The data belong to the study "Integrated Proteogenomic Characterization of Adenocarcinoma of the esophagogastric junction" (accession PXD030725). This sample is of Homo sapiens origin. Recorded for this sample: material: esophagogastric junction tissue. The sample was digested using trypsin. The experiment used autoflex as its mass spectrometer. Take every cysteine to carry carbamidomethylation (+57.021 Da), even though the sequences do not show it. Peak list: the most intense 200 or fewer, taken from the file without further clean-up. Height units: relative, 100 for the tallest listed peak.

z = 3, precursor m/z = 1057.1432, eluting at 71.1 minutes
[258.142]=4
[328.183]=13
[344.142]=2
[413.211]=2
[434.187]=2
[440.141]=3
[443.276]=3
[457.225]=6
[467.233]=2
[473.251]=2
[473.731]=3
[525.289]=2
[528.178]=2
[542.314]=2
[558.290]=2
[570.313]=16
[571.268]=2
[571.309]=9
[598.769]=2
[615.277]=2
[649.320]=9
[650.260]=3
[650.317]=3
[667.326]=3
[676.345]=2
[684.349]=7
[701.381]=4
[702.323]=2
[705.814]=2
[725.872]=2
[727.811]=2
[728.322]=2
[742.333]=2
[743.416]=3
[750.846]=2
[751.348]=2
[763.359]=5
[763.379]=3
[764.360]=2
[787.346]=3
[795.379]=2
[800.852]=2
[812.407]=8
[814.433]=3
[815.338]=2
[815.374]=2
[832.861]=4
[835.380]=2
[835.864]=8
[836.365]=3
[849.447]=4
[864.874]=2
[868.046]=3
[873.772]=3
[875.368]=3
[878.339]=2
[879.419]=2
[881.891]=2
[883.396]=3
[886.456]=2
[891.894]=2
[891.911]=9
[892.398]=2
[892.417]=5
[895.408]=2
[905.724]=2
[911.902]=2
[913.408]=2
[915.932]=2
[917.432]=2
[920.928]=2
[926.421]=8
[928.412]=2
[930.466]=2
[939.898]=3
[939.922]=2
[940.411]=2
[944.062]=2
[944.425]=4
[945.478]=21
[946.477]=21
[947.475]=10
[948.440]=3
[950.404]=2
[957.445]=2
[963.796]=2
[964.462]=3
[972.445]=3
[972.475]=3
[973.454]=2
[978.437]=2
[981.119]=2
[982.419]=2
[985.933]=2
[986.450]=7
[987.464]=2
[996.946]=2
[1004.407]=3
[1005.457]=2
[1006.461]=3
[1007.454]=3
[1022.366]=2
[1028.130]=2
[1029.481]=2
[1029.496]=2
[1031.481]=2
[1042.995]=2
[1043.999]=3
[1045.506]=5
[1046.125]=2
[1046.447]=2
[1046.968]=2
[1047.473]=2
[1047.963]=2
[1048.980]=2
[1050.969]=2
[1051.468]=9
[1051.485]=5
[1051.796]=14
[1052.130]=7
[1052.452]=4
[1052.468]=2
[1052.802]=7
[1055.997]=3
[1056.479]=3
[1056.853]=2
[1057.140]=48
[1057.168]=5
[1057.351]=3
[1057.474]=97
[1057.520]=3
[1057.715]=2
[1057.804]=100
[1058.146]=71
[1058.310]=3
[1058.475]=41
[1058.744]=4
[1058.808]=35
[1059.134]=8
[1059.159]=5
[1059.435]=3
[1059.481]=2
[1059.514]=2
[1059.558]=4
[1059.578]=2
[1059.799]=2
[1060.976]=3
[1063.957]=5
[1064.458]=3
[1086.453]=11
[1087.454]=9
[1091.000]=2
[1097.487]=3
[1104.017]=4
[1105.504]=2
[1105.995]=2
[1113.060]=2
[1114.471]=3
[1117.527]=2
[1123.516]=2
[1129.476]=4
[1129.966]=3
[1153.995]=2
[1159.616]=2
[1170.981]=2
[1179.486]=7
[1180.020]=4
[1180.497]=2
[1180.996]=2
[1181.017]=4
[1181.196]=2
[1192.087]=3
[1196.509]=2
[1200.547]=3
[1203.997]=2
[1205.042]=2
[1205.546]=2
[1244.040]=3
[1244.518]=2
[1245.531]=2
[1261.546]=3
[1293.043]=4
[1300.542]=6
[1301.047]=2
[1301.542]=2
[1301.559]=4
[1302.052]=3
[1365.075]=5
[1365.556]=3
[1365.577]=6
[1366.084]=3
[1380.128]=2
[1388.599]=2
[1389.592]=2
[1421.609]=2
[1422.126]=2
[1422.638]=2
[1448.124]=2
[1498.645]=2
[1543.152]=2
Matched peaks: y5 at 649.320, y6 at 763.359, y7 at 926.421, y8 at 1086.453, y12²⁺ at 750.846, y19²⁺ at 1179.486, y21²⁺ at 1300.542, y22²⁺ at 1365.075, y23²⁺ at 1421.609, b3 at 328.183, b5 at 570.313, b6 at 684.349, b7 at 812.407, b12²⁺ at 705.814, b14²⁺ at 835.380, b15²⁺ at 891.911, b17²⁺ at 985.933, y2-H2O at 258.142, y12-NH3²⁺ at 742.333, y15-H2O²⁺ at 939.922, y16-H2O²⁺ at 996.946, y19-NH3²⁺ at 1170.981, b6-NH3 at 667.326, b7-NH3 at 795.379, b15-NH3²⁺ at 883.396, b16-NH3²⁺ at 911.902, b23-NH3²⁺ at 1365.556, a5 at 542.314, parent-NH3³⁺ at 1051.468, parent³⁺ at 1057.140, y12²⁺ iso1 at 751.348, y6 iso1 at 764.360, b15²⁺ iso1 at 892.417, parent-NH3³⁺ iso1 at 1051.796, parent-NH3³⁺ iso2 at 1052.130, parent-NH3³⁺ iso3 at 1052.468, parent³⁺ iso1 at 1057.474, parent³⁺ iso2 at 1057.804, parent³⁺ iso3 at 1058.146, y8 iso1 at 1087.454, y21²⁺ iso1 at 1301.047, y21²⁺ iso2 at 1301.542, y21²⁺ iso2 at 1301.559, y21²⁺ iso3 at 1302.052, y22²⁺ iso1 at 1365.577, y22²⁺ iso2 at 1366.084
Match: VDILENQTMDNHMQLGMICYNPEFEK
Assignment confidence: 90%
Runners-up: nothing close
Modified residues: only the fixed ones | Chemical formula: C135H209N35O45S4 | Calculated monoisotopic mass: 3168.4025 Da | Precursor mass error: +1.7 ppm | Intensity explained: 49% | Backbone bonds with an ion: 13 of 25 | From protein: Glutathione S-transferase Mu 1 (GSTM1, P09488) | Position in protein: 97-122 | Taxon: Homo sapiens | Measured neutral mass: 3168.408 Da | Stretches of unproven order: V1-I3, T8-H12, M13-Q14, G16-M17, P22-K26